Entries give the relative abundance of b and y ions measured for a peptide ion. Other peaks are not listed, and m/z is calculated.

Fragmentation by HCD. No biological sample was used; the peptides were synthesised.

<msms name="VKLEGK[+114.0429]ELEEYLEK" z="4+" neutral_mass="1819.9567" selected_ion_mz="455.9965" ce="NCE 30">
<peakList>
  <ion x="147.113" rel="65" label="y1"/>
  <ion x="195.123" rel="3" label="y3++"/>
  <ion x="228.171" rel="27" label="b2"/>
  <ion x="276.155" rel="64" label="y2"/>
  <ion x="276.655" rel="14" label="y4++"/>
  <ion x="341.255" rel="12" label="b3"/>
  <ion x="389.239" rel="100" label="y3"/>
  <ion x="449.753" rel="16" label="b7++"/>
  <ion x="470.297" rel="19" label="b4"/>
  <ion x="506.295" rel="10" label="b8++"/>
  <ion x="552.303" rel="97" label="y4"/>
  <ion x="570.817" rel="11" label="b9++"/>
  <ion x="635.338" rel="11" label="b10++"/>
  <ion x="681.345" rel="68" label="y5"/>
  <ion x="769.457" rel="10" label="b6"/>
  <ion x="810.388" rel="23" label="y6"/>
  <ion x="898.499" rel="16" label="b7"/>
  <ion x="923.472" rel="4" label="y7"/>
  <ion x="1011.583" rel="5" label="b8"/>
  <ion x="1052.515" rel="5" label="y8"/>
</peakList>
</msms>

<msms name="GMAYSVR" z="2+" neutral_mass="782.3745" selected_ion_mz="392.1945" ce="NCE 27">
<peakList>
  <ion x="175.119" rel="6" label="y1"/>
  <ion x="189.069" rel="25" label="b2"/>
  <ion x="260.106" rel="6" label="b3"/>
  <ion x="274.187" rel="2" label="y2"/>
  <ion x="361.219" rel="22" label="y3"/>
  <ion x="524.283" rel="38" label="y4"/>
  <ion x="595.320" rel="100" label="y5"/>
</peakList>
</msms>

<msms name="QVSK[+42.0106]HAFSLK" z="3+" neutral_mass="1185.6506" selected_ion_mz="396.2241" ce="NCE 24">
<peakList>
  <ion x="147.113" rel="19" label="y1"/>
  <ion x="228.134" rel="2" label="b2"/>
  <ion x="260.197" rel="4" label="y2"/>
  <ion x="347.229" rel="9" label="y3"/>
  <ion x="351.700" rel="14" label="y6++"/>
  <ion x="436.753" rel="18" label="y7++"/>
  <ion x="480.269" rel="100" label="y8++"/>
  <ion x="494.297" rel="15" label="y4"/>
  <ion x="520.780" rel="5" label="b9++"/>
  <ion x="529.803" rel="10" label="y9++"/>
  <ion x="565.334" rel="25" label="y5"/>
  <ion x="702.393" rel="20" label="y6"/>
</peakList>
</msms>

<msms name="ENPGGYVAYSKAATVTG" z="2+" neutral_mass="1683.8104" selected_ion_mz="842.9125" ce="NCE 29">
<peakList>
  <ion x="177.087" rel="41" label="y2"/>
  <ion x="244.093" rel="34" label="b2"/>
  <ion x="276.155" rel="7" label="y3"/>
  <ion x="398.167" rel="3" label="b4"/>
  <ion x="455.188" rel="7" label="b5"/>
  <ion x="618.252" rel="17" label="b6"/>
  <ion x="647.372" rel="12" label="y7"/>
  <ion x="705.338" rel="5" label="b14++"/>
  <ion x="717.320" rel="15" label="b7"/>
  <ion x="721.370" rel="100" label="y15++"/>
  <ion x="734.404" rel="28" label="y8"/>
  <ion x="788.357" rel="12" label="b8"/>
  <ion x="897.468" rel="28" label="y9"/>
  <ion x="951.421" rel="8" label="b9"/>
  <ion x="968.505" rel="49" label="y10"/>
  <ion x="1067.573" rel="25" label="y11"/>
  <ion x="1230.636" rel="7" label="y12"/>
  <ion x="1237.585" rel="4" label="b12"/>
  <ion x="1287.658" rel="10" label="y13"/>
  <ion x="1308.622" rel="10" label="b13"/>
  <ion x="1344.679" rel="9" label="y14"/>
  <ion x="1409.670" rel="7" label="b14"/>
  <ion x="1441.732" rel="13" label="y15"/>
</peakList>
</msms>

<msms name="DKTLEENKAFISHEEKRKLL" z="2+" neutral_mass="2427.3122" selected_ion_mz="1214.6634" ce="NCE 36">
<peakList>
  <ion x="244.129" rel="51" label="b2"/>
  <ion x="345.177" rel="57" label="b3"/>
  <ion x="373.281" rel="9" label="y3"/>
  <ion x="458.261" rel="15" label="b4"/>
  <ion x="529.382" rel="22" label="y4"/>
  <ion x="587.304" rel="15" label="b5"/>
  <ion x="657.477" rel="82" label="y5"/>
  <ion x="716.346" rel="21" label="b6"/>
  <ion x="786.520" rel="44" label="y6"/>
  <ion x="830.389" rel="20" label="b7"/>
  <ion x="915.562" rel="43" label="y7"/>
  <ion x="921.515" rel="17" label="y15++"/>
  <ion x="958.484" rel="18" label="b8"/>
  <ion x="986.037" rel="14" label="y16++"/>
  <ion x="1028.526" rel="12" label="b17++"/>
  <ion x="1029.521" rel="21" label="b9"/>
  <ion x="1042.579" rel="14" label="y17++"/>
  <ion x="1052.621" rel="40" label="y8"/>
  <ion x="1093.102" rel="11" label="y18++"/>
  <ion x="1139.653" rel="100" label="y9"/>
  <ion x="1157.150" rel="13" label="y19++"/>
</peakList>
</msms>

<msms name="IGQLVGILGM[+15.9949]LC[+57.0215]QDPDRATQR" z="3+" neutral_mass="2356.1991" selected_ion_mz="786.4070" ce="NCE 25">
<peakList>
  <ion x="171.113" rel="1" label="b2"/>
  <ion x="299.171" rel="21" label="b3"/>
  <ion x="412.255" rel="9" label="b4"/>
  <ion x="422.225" rel="3" label="y7++"/>
  <ion x="511.324" rel="11" label="b5"/>
  <ion x="568.345" rel="3" label="b6"/>
  <ion x="623.783" rel="1" label="y10++"/>
  <ion x="680.325" rel="2" label="y11++"/>
  <ion x="681.429" rel="4" label="b7"/>
  <ion x="753.843" rel="3" label="y12++"/>
  <ion x="782.354" rel="30" label="y13++"/>
  <ion x="794.513" rel="4" label="b8"/>
  <ion x="838.896" rel="27" label="y14++"/>
  <ion x="843.443" rel="4" label="y7"/>
  <ion x="895.438" rel="11" label="y15++"/>
  <ion x="923.949" rel="100" label="y16++"/>
  <ion x="941.979" rel="3" label="b17++"/>
  <ion x="973.483" rel="44" label="y17++"/>
  <ion x="1030.025" rel="18" label="y18++"/>
  <ion x="1094.054" rel="2" label="y19++"/>
  <ion x="1122.565" rel="6" label="y20++"/>
</peakList>
</msms>

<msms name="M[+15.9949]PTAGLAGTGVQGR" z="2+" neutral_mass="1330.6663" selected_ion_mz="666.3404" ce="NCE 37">
<peakList>
  <ion x="175.119" rel="9" label="y1"/>
  <ion x="232.140" rel="8" label="y2"/>
  <ion x="245.095" rel="42" label="b2"/>
  <ion x="346.143" rel="6" label="b3"/>
  <ion x="360.199" rel="8" label="y3"/>
  <ion x="417.180" rel="2" label="b4"/>
  <ion x="459.267" rel="2" label="y4"/>
  <ion x="474.202" rel="2" label="b5"/>
  <ion x="516.289" rel="15" label="y5"/>
  <ion x="592.823" rel="2" label="y13++"/>
  <ion x="617.337" rel="12" label="y6"/>
  <ion x="674.358" rel="67" label="y7"/>
  <ion x="745.395" rel="100" label="y8"/>
  <ion x="858.479" rel="26" label="y9"/>
  <ion x="915.501" rel="93" label="y10"/>
  <ion x="986.538" rel="68" label="y11"/>
  <ion x="1087.585" rel="38" label="y12"/>
  <ion x="1184.638" rel="19" label="y13"/>
</peakList>
</msms>

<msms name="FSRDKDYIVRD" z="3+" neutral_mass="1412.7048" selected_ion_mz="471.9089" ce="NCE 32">
<peakList>
  <ion x="134.045" rel="17" label="y1"/>
  <ion x="235.108" rel="3" label="b2"/>
  <ion x="251.653" rel="5" label="y4++"/>
  <ion x="290.146" rel="13" label="y2"/>
  <ion x="317.669" rel="7" label="b5++"/>
  <ion x="375.182" rel="56" label="b6++"/>
  <ion x="389.214" rel="93" label="y3"/>
  <ion x="456.714" rel="20" label="b7++"/>
  <ion x="502.298" rel="100" label="y4"/>
  <ion x="506.236" rel="12" label="b4"/>
  <ion x="513.256" rel="6" label="b8++"/>
  <ion x="590.309" rel="11" label="y9++"/>
  <ion x="633.826" rel="74" label="y10++"/>
  <ion x="634.331" rel="61" label="b5"/>
  <ion x="665.362" rel="68" label="y5"/>
  <ion x="749.358" rel="36" label="b6"/>
  <ion x="780.389" rel="27" label="y6"/>
  <ion x="912.421" rel="9" label="b7"/>
</peakList>
</msms>